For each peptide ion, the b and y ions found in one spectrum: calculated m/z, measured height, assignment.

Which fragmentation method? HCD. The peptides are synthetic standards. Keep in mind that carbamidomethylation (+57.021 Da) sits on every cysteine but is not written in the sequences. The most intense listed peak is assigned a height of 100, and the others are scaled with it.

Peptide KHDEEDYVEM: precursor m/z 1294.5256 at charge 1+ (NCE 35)
m=266.161 i=81 [b(2)]; m=279.101 i=10 [y(2)]
m=378.169 i=6 [y(3)]; m=381.188 i=51 [b(3)]
m=510.231 i=34 [b(4)]; m=639.273 i=56 [b(5)]
m=754.300 i=100 [b(6)]; m=917.364 i=90 [b(7)]
m=1016.432 i=83 [b(8)]; m=1145.475 i=35 [b(9)]
m=1166.431 i=17 [y(9)]

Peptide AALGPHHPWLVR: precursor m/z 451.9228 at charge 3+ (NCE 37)
m=143.081 i=14 [b(2)]; m=175.119 i=18 [y(1)]
m=274.187 i=4 [y(2)]; m=335.705 i=12 [y(5)++]
m=387.271 i=14 [y(3)]; m=404.235 i=7 [y(6)++]
m=472.764 i=7 [y(7)++]; m=521.291 i=3 [y(8)++]
m=547.299 i=2 [b(6)]; m=549.801 i=10 [y(9)++]
m=573.351 i=19 [y(4)]; m=606.343 i=4 [y(10)++]
m=641.862 i=1 [y(11)++]; m=670.404 i=100 [y(5)]
m=684.358 i=1 [b(7)]; m=807.462 i=36 [y(6)]
m=944.521 i=9 [y(7)]

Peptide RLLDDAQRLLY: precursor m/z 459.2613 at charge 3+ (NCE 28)
m=182.081 i=45 [y(1)]; m=270.192 i=4 [b(2)]
m=295.165 i=5 [y(2)]; m=307.169 i=1 [b(5)++]
m=342.687 i=1 [b(6)++]; m=383.277 i=5 [b(3)]
m=484.767 i=44 [b(8)++]; m=498.303 i=11 [b(4)]
m=541.309 i=54 [b(9)++]; m=564.350 i=12 [y(4)]
m=597.851 i=100 [b(10)++]; m=613.330 i=34 [b(5)]
m=684.367 i=4 [b(6)]; m=692.409 i=20 [y(5)]
m=763.446 i=3 [y(6)]; m=812.426 i=1 [b(7)]
m=878.473 i=1 [y(7)]

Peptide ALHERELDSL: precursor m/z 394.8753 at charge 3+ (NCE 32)
m=110.071 i=88 [imm. H]; m=132.102 i=72 [y(1)]
m=185.128 i=19 [b(2)]; m=219.134 i=14 [y(2)]
m=304.169 i=28 [b(5)++]; m=322.187 i=33 [b(3)]
m=368.690 i=58 [b(6)++]; m=425.233 i=7 [b(7)++]
m=451.230 i=6 [b(4)]; m=482.746 i=100 [b(8)++]
m=499.749 i=3 [y(8)++]; m=526.262 i=14 [b(9)++]
m=607.331 i=8 [b(5)]; m=736.374 i=22 [b(6)]
m=964.485 i=46 [b(8)]

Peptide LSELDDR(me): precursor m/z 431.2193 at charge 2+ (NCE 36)
m=189.135 i=75 [y(1)]; m=201.123 i=13 [b(2)]
m=304.162 i=100 [y(2)]; m=330.166 i=3 [b(3)]
m=419.188 i=24 [y(3)]; m=532.273 i=30 [y(4)]
m=661.315 i=32 [y(5)]; m=748.347 i=63 [y(6)]

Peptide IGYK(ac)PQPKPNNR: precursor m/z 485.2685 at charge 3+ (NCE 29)
m=171.113 i=7 [b(2)]; m=175.119 i=3 [y(1)]
m=334.176 i=7 [b(3)]; m=363.206 i=4 [y(6)++]
m=427.236 i=2 [y(7)++]; m=475.762 i=53 [y(8)++]
m=500.258 i=18 [y(4)]; m=504.282 i=3 [b(4)]
m=560.815 i=29 [y(9)++]; m=642.346 i=16 [y(10)++]
m=670.857 i=100 [y(11)++]; m=725.405 i=34 [y(6)]
m=729.393 i=2 [b(6)]; m=950.517 i=37 [y(8)]

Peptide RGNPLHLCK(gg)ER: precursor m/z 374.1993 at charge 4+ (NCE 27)
m=164.590 i=2 [b(3)++]; m=175.119 i=20 [y(1)]
m=213.116 i=2 [b(4)++]; m=214.130 i=21 [b(2)]
m=304.162 i=19 [y(2)]; m=316.833 i=3 [b(8)+++]
m=328.173 i=100 [b(3)]; m=338.188 i=21 [b(6)++]
m=389.541 i=9 [y(8)+++]; m=425.226 i=5 [b(4)]
m=474.745 i=12 [b(8)++]; m=478.740 i=22 [y(6)++]
m=535.282 i=5 [y(7)++]; m=538.310 i=34 [b(5)]
m=546.299 i=4 [y(3)]; m=583.809 i=7 [y(8)++]
m=675.369 i=8 [b(6)]; m=706.330 i=13 [y(4)]
m=819.414 i=9 [y(5)]

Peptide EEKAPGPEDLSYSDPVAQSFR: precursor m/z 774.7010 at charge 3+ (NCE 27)
m=175.119 i=3 [y(1)]; m=259.092 i=3 [b(2)]
m=322.187 i=3 [y(2)]; m=387.187 i=3 [b(3)]
m=402.722 i=40 [y(7)++]; m=409.219 i=9 [y(3)]
m=458.225 i=12 [b(4)]; m=460.235 i=5 [y(8)++]
m=477.214 i=2 [b(9)++]; m=533.756 i=3 [b(10)++]
m=537.278 i=11 [y(4)]; m=577.272 i=4 [b(11)++]
m=585.283 i=3 [y(10)++]; m=608.315 i=30 [y(5)]
m=612.299 i=2 [b(6)]; m=658.804 i=3 [b(12)++]
m=702.320 i=2 [b(13)++]; m=707.383 i=10 [y(6)]
m=759.833 i=5 [b(14)++]; m=804.436 i=100 [y(7)]
m=838.394 i=2 [b(8)]; m=855.902 i=1 [y(15)++]
m=884.413 i=1 [y(16)++]; m=919.463 i=24 [y(8)]
m=932.939 i=8 [y(17)++]; m=953.421 i=9 [b(9)]
m=968.458 i=1 [y(18)++]; m=1006.495 i=40 [y(9)]
m=1032.505 i=2 [y(19)++]; m=1066.505 i=5 [b(10)]
m=1153.537 i=6 [b(11)]; m=1169.559 i=17 [y(10)]
m=1256.591 i=16 [y(11)]; m=1316.600 i=2 [b(12)]
m=1369.675 i=2 [y(12)]; m=1403.633 i=1 [b(13)]
m=1518.659 i=7 [b(14)]

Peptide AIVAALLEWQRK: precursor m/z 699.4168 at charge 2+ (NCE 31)
m=147.113 i=47 [y(1)]; m=185.128 i=80 [b(2)]
m=284.197 i=69 [b(3)]; m=303.214 i=17 [y(2)]
m=355.234 i=58 [b(4)]; m=426.271 i=68 [b(5)]
m=431.272 i=14 [y(3)]; m=486.785 i=9 [y(7)++]
m=522.303 i=17 [y(8)++]; m=539.355 i=34 [b(6)]
m=557.822 i=50 [y(9)++]; m=607.356 i=100 [y(10)++]
m=617.352 i=49 [y(4)]; m=663.898 i=14 [y(11)++]
m=746.394 i=82 [y(5)]; m=781.482 i=12 [b(8)]
m=859.478 i=87 [y(6)]; m=972.562 i=81 [y(7)]
m=1043.600 i=70 [y(8)]; m=1114.637 i=69 [y(9)]
m=1213.705 i=38 [y(10)]

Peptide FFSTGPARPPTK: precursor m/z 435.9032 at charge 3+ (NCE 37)
m=147.113 i=32 [y(1)]; m=248.160 i=5 [y(2)]
m=295.144 i=10 [b(2)]; m=345.213 i=14 [y(3)]
m=383.732 i=69 [y(7)++]; m=412.243 i=59 [y(8)++]
m=442.266 i=62 [y(4)]; m=462.767 i=12 [y(9)++]
m=506.283 i=7 [y(10)++]; m=598.367 i=18 [y(5)]
m=669.404 i=38 [y(6)]; m=766.457 i=61 [y(7)]
m=823.478 i=100 [y(8)]; m=924.526 i=19 [y(9)]
m=1011.558 i=8 [y(10)]